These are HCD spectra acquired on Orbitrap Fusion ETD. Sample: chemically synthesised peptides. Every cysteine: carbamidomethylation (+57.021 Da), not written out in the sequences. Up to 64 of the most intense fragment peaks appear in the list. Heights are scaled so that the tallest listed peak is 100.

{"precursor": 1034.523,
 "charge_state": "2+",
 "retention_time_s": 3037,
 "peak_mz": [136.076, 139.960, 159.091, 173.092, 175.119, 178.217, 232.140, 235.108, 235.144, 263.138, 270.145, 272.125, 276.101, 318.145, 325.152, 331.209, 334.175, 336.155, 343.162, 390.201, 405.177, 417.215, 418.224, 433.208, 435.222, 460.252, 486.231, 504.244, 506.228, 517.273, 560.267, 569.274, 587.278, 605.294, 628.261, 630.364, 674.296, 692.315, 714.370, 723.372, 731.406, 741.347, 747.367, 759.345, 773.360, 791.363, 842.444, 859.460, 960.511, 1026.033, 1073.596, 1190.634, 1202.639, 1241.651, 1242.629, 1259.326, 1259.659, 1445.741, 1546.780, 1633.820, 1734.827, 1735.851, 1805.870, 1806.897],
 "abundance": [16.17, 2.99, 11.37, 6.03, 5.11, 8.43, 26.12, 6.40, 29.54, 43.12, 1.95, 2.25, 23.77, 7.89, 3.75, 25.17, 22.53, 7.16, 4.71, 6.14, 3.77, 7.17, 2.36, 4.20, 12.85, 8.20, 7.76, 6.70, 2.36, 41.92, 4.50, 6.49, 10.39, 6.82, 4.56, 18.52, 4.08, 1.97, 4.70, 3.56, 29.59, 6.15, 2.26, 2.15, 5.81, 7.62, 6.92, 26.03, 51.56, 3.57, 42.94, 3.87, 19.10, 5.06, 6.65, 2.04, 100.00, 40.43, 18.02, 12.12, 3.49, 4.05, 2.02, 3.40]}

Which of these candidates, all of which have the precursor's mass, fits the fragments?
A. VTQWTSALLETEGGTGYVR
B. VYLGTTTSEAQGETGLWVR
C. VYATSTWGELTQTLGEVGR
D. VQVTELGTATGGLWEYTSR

C = VYATSTWGELTQTLGEVGR.

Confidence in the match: firm, 99%
Assignments: 136.08: Imm-Y, 159.09: Imm-W, 173.09: int AT, 175.12: y1, 232.14: y2, 235.11: int YA, 235.14: a2, 263.14: b2, 318.15: int YAT-H2O, 331.21: y3, 334.18: b3, 336.16: int YAT, 343.16: int GEVG, 417.22: b4-H2O, 418.22: b4-H2O+i, 435.22: b4, 460.25: y4, 486.23: int WGEL, 504.24: b5-H2O, 517.27: y5, 605.29: b6-H2O, 630.36: y6, 723.37: y13^2, 731.41: y7, 791.36: b7-H2O, 842.44: y8-NH3, 859.46: y8, 960.51: y9, 1073.60: y10, 1202.64: y11, 1241.65: y12-H2O, 1242.63: y12-NH3, 1259.66: y12, 1445.74: y13, 1546.78: y14, 1633.82: y15